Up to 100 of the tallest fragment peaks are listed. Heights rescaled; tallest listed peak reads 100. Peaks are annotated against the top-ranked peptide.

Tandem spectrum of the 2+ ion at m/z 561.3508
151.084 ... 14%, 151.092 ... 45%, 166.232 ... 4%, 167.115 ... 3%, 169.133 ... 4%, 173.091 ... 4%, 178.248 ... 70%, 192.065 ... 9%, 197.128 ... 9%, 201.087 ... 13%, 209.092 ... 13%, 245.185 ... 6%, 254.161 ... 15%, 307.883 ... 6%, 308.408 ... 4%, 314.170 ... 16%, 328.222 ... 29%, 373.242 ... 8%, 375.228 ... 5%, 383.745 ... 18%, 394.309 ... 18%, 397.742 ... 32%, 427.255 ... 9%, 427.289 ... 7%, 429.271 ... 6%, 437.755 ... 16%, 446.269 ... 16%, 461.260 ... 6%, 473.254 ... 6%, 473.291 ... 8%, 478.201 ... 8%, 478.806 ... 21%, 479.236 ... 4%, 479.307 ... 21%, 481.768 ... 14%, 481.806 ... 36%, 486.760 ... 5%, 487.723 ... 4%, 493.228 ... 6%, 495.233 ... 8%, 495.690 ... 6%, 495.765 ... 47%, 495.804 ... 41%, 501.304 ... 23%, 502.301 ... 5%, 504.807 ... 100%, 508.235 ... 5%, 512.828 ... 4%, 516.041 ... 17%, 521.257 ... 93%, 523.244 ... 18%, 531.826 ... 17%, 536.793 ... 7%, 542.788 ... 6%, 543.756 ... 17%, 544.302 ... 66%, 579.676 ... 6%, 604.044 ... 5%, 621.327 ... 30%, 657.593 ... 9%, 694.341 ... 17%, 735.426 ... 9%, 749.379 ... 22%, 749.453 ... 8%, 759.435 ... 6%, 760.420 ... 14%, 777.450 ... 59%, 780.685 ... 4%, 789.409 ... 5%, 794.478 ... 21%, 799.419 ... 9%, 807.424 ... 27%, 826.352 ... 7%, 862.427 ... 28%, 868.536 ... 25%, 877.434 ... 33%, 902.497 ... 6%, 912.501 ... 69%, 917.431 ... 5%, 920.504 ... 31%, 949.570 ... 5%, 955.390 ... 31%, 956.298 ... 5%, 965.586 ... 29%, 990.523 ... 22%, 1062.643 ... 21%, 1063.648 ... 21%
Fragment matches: b2 = 254.161, y3 = 328.222, b6++ = 397.742, y4 = 427.289, b7-NH3++ = 437.755, b7++ = 446.269, b8++ = 495.804, b6-NH3 = 777.450, b6 = 794.478, y7 = 868.536, y8 = 965.586
Possible identities: {"RPRWVVPVL": 0.98}
Mods: none; Elemental formula: C54H88N16O10; Bonds covered: 6 of 8; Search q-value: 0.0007; Measured neutral mass: 1120.687 Da; Residues whose order the peaks leave open: R3-V5

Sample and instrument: The analysed material came from Homo sapiens. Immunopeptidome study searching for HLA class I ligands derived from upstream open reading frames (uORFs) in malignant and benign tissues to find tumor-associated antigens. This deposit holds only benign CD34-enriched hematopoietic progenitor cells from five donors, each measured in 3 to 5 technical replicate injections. The sample: material: CD34-enriched hematopoietic progenitor cells from mobilized blood; clinical group: benign (no hematological malignancy); extract: HLA class I peptides (W6/32 immunoaffinity); method: nano-LC-MS/MS, Orbitrap Fusion Lumos, CID, positive. Keep in mind that nobody digested this sample with a protease before measuring it. MS2 fragmentation method: CID.